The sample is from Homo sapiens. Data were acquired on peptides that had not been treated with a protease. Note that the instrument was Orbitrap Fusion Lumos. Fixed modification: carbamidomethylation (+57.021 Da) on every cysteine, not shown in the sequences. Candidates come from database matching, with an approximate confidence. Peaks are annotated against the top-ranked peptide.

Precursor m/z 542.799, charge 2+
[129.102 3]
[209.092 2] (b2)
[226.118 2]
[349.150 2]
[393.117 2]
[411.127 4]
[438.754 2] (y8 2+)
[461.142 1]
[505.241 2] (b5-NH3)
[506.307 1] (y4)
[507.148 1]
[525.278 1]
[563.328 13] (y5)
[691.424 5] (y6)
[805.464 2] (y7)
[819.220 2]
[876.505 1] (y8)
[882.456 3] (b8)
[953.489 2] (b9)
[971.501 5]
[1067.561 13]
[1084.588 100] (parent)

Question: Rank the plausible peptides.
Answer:
1) (pyro)-QPANKGFRAL: 99%

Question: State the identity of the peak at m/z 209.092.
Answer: Ion: b2. m/z: 209.092. Corresponds to the first 2 residues (QP), charge 1+.

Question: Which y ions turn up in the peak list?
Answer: y4, y5, y6, y7 and y8.

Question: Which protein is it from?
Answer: Probable ATP-dependent RNA helicase DDX52 (DDX52, Q9Y2R4), residues 229 to 238.